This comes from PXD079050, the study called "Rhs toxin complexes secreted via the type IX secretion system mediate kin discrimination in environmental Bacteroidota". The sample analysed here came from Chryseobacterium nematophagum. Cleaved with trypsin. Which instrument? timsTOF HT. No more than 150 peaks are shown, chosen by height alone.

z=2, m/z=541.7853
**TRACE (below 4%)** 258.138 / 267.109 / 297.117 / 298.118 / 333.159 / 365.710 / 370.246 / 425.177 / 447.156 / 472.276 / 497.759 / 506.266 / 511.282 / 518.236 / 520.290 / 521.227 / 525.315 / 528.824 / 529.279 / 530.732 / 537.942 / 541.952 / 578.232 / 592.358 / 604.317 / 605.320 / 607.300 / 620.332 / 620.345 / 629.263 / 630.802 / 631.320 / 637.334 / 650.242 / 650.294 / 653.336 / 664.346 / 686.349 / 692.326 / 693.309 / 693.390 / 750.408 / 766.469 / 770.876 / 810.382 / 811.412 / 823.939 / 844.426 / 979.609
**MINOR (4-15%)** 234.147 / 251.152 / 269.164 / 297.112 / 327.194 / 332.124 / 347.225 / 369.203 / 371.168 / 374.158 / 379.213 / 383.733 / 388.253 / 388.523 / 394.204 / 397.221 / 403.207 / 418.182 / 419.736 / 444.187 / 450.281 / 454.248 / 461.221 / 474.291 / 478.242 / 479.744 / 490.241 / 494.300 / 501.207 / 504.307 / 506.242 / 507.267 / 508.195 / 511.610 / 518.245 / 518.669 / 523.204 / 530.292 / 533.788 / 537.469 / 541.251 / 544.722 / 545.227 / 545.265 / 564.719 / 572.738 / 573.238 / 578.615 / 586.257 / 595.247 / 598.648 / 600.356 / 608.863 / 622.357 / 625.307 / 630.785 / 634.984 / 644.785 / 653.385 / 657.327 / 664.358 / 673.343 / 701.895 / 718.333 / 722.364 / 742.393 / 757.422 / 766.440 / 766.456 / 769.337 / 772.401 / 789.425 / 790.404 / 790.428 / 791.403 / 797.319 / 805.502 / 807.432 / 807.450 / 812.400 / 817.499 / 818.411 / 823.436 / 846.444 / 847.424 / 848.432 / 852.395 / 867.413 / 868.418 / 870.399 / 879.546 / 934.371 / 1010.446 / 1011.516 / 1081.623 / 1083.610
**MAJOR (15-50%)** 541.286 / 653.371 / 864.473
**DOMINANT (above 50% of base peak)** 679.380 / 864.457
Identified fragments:
- y2, 234.147
- y3, 347.225
- GQGQ internal, 371.168
- b5-NH3, 444.187
- b5, 461.221
- y4, 494.300
- y9-NH3(2+), 497.759
- y9(2+), 506.266
- y5, 622.357
- y6, 679.380
- b7-H2O, 718.333
- y7-H2O, 789.425
- y7-NH3, 790.404
- y7-H2O isotope, 790.428
- y7-NH3 isotope, 791.403
- y7, 807.432
- y8-H2O, 846.444
- y8-NH3, 847.424
- y8-NH3 isotope, 848.432
- y8, 864.457
- y9, 1011.516
Putative IDs:
1) AFGQGQFISK - 0.99
PTMs: none
Chemical formula: C50H75N13O14
Calculated mass: 1081.5556 Da
Error: +0.4 ppm
Intensity explained: 30%
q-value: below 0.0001
Source protein: Teneurin-like YD-shell domain-containing protein (D1632_10710, A0A3M7LBY0)
Location: 561-570
Taxon: Chryseobacterium nematophagum
Observed mass: 1081.556 Da
Order not shown by the fragments: S9-K10